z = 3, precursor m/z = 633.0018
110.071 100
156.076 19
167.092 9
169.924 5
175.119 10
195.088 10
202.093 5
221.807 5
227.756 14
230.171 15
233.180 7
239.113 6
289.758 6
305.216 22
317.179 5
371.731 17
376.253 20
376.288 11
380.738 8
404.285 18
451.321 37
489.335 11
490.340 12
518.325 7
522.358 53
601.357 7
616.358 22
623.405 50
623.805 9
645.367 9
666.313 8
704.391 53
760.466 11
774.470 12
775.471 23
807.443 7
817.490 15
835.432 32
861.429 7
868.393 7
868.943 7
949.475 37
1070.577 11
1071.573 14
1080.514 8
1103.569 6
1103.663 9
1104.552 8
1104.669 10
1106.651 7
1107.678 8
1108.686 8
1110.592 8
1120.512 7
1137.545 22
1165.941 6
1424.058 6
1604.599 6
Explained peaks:
- y1 +K[+304.2071], 451.321
- y2 +A, 522.358
- y3 +T, 623.405
- y4 +H, 760.466
- y4^2, 380.738
- y5 +G, 817.490
- b1 +[+304.2071]-V, 404.285
- b2 +N, 518.325
- b4 +DA, 704.391
- b5 +M, 835.432
- b6 +N, 949.475
- b7 +M, 1080.514
- b8 +G, 1137.545
- y4-18^2, 371.731
- b8-17, 1120.512
- a1, 376.288
- a5, 807.443
- internal GH-28, 167.092
- internal GH, 195.088
- internal HT, 239.113
- H immonium, 110.071
- tag ion, 305.216
Matches: {"[+304.2071]-VNDAMNMGHTAK[+304.2071]": "99%"}
Modified residues: a TMTpro tag on the N-terminus and a TMTpro tag on K12
Formula: C67[13C]14H135N19[15N]4O24S2
Theoretical neutral mass: 1895.9843 Da
Mass error: -0.4 ppm
Backbone bonds with an ion: 10 of 11
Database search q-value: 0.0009
Order not shown by the fragments: D3-A4

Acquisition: The sample is from Homo sapiens. Recorded for this sample: material: cells. For digestion, trypsin was used. MS/MS fragmentation: HCD.